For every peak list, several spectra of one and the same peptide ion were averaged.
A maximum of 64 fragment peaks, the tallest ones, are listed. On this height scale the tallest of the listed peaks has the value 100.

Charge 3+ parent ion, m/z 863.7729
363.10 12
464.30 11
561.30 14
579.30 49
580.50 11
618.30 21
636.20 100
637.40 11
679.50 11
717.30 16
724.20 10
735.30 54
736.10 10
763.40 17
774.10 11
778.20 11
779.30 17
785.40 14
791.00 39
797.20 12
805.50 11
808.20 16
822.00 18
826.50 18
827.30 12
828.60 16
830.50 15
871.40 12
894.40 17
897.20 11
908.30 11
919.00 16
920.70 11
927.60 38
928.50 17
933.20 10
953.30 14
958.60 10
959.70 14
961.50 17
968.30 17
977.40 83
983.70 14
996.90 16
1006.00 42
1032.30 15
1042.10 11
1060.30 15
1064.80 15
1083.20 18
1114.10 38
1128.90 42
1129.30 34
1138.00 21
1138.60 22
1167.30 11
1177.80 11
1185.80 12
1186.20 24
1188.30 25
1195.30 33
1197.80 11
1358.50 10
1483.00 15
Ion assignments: 363.10 is y3 +SEK; 464.30 is y4 +T; 579.30 is y5 +D; 636.20 is y6 +G; 735.30 is y7 +V; 961.50 is y9 +IL; 1138.00 is y23(2+); 1195.30 is y24(2+) +N; 826.50 is b8; 1060.30 is b10 +AY; 1358.50 is b14; 779.30 is b16(2+) +QA; 871.40 is b18(2+) +AI; 977.40 is b20(2+) +LV; 1006.00 is b21(2+) +G; 1114.10 is b23(2+) +DT; 561.30 is y5-H2O; 618.30 is y6-H2O; 717.30 is y7-H2O; 919.00 is b19-H2O(2+); 1032.30 is y21(2+) or y10
Suggested sequence: SINPDEAVAYGAAVQAAILVGDTSEK
Estimated confidence: near certain
Alternative assignments: none
Mods: none
Chemical formula: C112H181N29O41
Theoretical neutral mass: 2588.2970 Da
Share of listed intensity explained: 47%
Backbone bonds with an ion: 13 of 25
From protein: Probable heat shock protein ssa1 (ssa1, Q10265)
Protein positions: 360-385
Protein's organism: Schizosaccharomyces pombe
Stretches of unproven order: S1-I2, P4-V8, A9-Y10, G11-V14, Q15-A16, S24-K26

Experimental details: Organism(s): Schizosaccharomyces pombe. Fragmented using CID. Fragment tolerance: 0.5 m/z.